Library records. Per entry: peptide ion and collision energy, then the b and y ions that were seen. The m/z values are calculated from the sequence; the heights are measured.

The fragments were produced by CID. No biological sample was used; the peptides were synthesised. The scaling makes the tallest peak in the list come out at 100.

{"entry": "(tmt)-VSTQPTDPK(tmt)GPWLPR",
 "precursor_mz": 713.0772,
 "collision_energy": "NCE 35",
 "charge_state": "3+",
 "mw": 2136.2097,
 "msms": {"329.239": [2, "b1+"], "517.318": [1, "b3+"], "590.364": [100, "y8++"], "645.377": [7, "b4+"], "668.388": [1, "y5+"], "698.401": [2, "y10++"], "725.409": [2, "y6+"], "735.422": [1, "b10++"], "746.927": [3, "y11++"], "861.480": [2, "y13++"], "876.988": [2, "b12++"], "904.996": [4, "y14++"], "933.530": [4, "b13++"], "958.504": [47, "b7+"], "982.056": [1, "b14++"], "1179.720": [2, "y8+"]}}

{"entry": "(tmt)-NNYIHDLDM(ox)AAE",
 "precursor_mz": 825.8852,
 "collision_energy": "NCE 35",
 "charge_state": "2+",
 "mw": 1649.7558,
 "msms": {"344.213": [2, "b1+"], "458.256": [31, "b2+"], "459.187": [4, "y8++"], "493.748": [11, "b6++"], "550.290": [7, "b7++"], "607.804": [36, "b8++"], "621.319": [11, "b3+"], "665.281": [2, "y6+"], "681.321": [67, "b9++"], "716.840": [100, "b10++"], "734.403": [24, "b4+"], "752.359": [62, "b11++"], "871.462": [18, "b5+"], "917.367": [13, "y8+"], "986.489": [20, "b6+"], "1030.451": [2, "y9+"], "1099.573": [13, "b7+"], "1193.514": [29, "y10+"], "1214.600": [13, "b8+"]}}

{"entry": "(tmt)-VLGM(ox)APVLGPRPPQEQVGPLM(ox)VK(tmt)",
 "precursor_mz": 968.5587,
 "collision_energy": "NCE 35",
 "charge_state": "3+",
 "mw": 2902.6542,
 "msms": {"1008.069": [50, "b17++"], "1094.130": [100, "y18++"], "1129.648": [50, "y19++"], "1231.677": [100, "y21++"], "1288.219": [50, "y22++"]}}

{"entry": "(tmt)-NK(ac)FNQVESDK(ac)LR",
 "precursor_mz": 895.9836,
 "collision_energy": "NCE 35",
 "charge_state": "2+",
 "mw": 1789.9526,
 "msms": {"288.203": [1, "y2+"], "344.213": [20, "b1+"], "458.309": [100, "y3+"], "501.782": [3, "b6++"], "514.319": [45, "b2+"], "573.336": [9, "y4+"], "660.367": [49, "y5+"], "661.387": [79, "b3+"], "775.430": [24, "b4+"], "789.410": [25, "y6+"], "808.928": [1, "b11++"], "888.479": [74, "y7+"], "903.489": [20, "b5+"], "1002.557": [32, "b6+"], "1016.537": [9, "y8+"], "1130.580": [27, "y9+"], "1131.600": [92, "b7+"], "1218.632": [7, "b8+"], "1277.648": [15, "y10+"], "1333.659": [38, "b9+"], "1447.754": [7, "y11+"], "1503.764": [7, "b10+"], "1616.848": [6, "b11+"]}}

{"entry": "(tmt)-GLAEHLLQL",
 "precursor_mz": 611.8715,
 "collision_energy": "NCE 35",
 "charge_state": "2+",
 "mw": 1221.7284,
 "msms": {"260.160": [4, "y2+"], "369.211": [37, "b5++"], "373.245": [3, "y3+"], "412.237": [4, "y7++"], "425.753": [55, "b6++"], "468.779": [5, "y8++"], "471.313": [2, "b3+"], "482.295": [42, "b7++"], "486.329": [1, "y4+"], "546.324": [100, "b8++"], "600.355": [7, "b4+"], "623.388": [2, "y5+"], "737.414": [14, "b5+"], "850.498": [18, "b6+"], "963.582": [24, "b7+"]}}

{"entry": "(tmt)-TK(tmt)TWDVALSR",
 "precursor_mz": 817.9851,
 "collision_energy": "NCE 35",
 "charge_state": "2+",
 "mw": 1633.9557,
 "msms": {"331.218": [1, "b1+"], "375.235": [1, "y3+"], "446.272": [3, "y4+"], "474.251": [1, "y8++"], "545.341": [100, "y5+"], "545.818": [21, "b5++"], "595.353": [6, "b6++"], "630.871": [27, "b7++"], "652.880": [4, "y9++"], "660.367": [5, "y6+"], "687.413": [17, "b8++"], "688.476": [3, "b2+"], "730.929": [11, "b9++"], "789.523": [4, "b3+"], "846.447": [2, "y7+"], "947.495": [6, "y8+"], "975.603": [2, "b4+"], "1090.630": [83, "b5+"], "1189.698": [4, "b6+"], "1260.735": [5, "b7+"], "1304.752": [3, "y9+"], "1373.819": [4, "b8+"], "1460.851": [8, "b9+"]}}

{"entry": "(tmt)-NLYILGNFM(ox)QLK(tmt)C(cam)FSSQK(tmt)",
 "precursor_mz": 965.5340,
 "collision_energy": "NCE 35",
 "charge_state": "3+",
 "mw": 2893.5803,
 "msms": {"376.276": [33, "y1+"], "457.297": [33, "b2+"], "620.361": [100, "b3+"], "733.445": [100, "b4+"], "846.529": [67, "b5+"], "939.505": [67, "y11++"], "985.497": [67, "y6+"], "1025.037": [67, "y13++"], "1081.579": [67, "y14++"], "1138.121": [33, "y15++"]}}

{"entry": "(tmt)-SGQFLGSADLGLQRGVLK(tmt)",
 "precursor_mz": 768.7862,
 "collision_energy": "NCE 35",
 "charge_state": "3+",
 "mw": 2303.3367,
 "msms": {"317.202": [2, "b1+"], "374.224": [1, "b2+"], "376.276": [18, "y1+"], "465.308": [2, "y6++"], "489.360": [9, "y2+"], "502.282": [5, "b3+"], "521.850": [3, "y7++"], "550.361": [3, "y8++"], "588.428": [4, "y3+"], "606.903": [100, "y9++"], "645.450": [20, "y4+"], "649.351": [12, "b4+"], "664.417": [5, "y10++"], "743.451": [8, "y12++"], "762.435": [14, "b5+"], "801.551": [4, "y5+"], "819.456": [6, "b6+"], "828.504": [9, "y14++"], "830.454": [10, "b14++"], "858.965": [4, "b15++"], "902.038": [7, "y15++"], "908.499": [6, "b16++"], "929.609": [1, "y6+"], "965.041": [15, "b17++"], "966.067": [5, "y16++"], "977.525": [2, "b8+"], "994.578": [10, "y17++"], "1042.693": [6, "y7+"], "1092.552": [53, "b9+"], "1099.715": [1, "y8+"], "1205.636": [2, "b10+"], "1212.799": [1, "y9+"], "1262.658": [3, "b11+"], "1327.826": [1, "y10+"], "1375.742": [1, "b12+"]}}

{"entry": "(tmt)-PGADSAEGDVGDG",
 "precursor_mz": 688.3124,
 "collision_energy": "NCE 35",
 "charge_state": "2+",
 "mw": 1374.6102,
 "msms": {"248.088": [21, "y3+"], "347.156": [9, "y4+"], "384.244": [2, "b2+"], "455.282": [5, "b3+"], "462.183": [9, "y5+"], "519.205": [16, "y6+"], "570.308": [37, "b4+"], "648.247": [30, "y7+"], "657.341": [100, "b5+"], "719.284": [5, "y8+"], "728.378": [21, "b6+"], "806.316": [5, "y9+"], "857.420": [26, "b7+"], "914.442": [7, "b8+"], "921.343": [5, "y10+"], "1029.469": [47, "b9+"], "1128.537": [28, "b10+"], "1185.558": [5, "b11+"]}}

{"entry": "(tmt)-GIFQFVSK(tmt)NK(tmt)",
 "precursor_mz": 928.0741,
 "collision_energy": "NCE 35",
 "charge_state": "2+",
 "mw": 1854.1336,
 "msms": {"287.192": [11, "b1+"], "376.276": [62, "y1+"], "400.276": [30, "b2+"], "490.319": [39, "y2+"], "517.342": [6, "y5++"], "547.344": [41, "b3+"], "590.876": [13, "y6++"], "654.906": [18, "y7++"], "675.403": [72, "b4+"], "683.418": [31, "b8++"], "728.440": [46, "y8++"], "740.440": [39, "b9++"], "784.982": [20, "y9++"], "822.471": [100, "b5+"], "847.577": [37, "y3+"], "921.540": [14, "b6+"], "934.609": [76, "y4+"], "1008.572": [34, "b7+"], "1033.677": [79, "y5+"], "1180.745": [69, "y6+"], "1308.804": [37, "y7+"], "1365.829": [21, "b8+"], "1455.872": [51, "y8+"], "1479.872": [46, "b9+"], "1568.956": [7, "y9+"]}}

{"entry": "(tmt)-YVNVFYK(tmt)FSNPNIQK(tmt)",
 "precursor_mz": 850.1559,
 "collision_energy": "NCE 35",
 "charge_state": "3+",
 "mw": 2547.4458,
 "msms": {"376.276": [16, "y1+"], "393.234": [18, "b1+"], "414.761": [3, "y5++"], "492.302": [13, "b2+"], "504.334": [21, "y2+"], "606.345": [18, "b3+"], "617.418": [13, "y3+"], "686.905": [34, "b7++"], "705.413": [21, "b4+"], "731.461": [8, "y4+"], "760.439": [26, "b8++"], "767.461": [18, "y9++"], "803.955": [26, "b9++"], "828.514": [100, "y5+"], "852.482": [11, "b5+"], "860.977": [97, "b10++"], "909.503": [5, "b11++"], "922.527": [26, "y11++"], "942.557": [13, "y6+"], "966.525": [32, "b12++"], "972.061": [11, "y12++"], "1015.545": [11, "b6+"], "1023.067": [8, "b13++"], "1029.083": [21, "y13++"], "1029.589": [39, "y7+"], "1078.617": [18, "y14++"], "1087.096": [24, "b14++"], "1176.657": [18, "y8+"], "1519.871": [3, "b8+"], "1720.946": [5, "b10+"]}}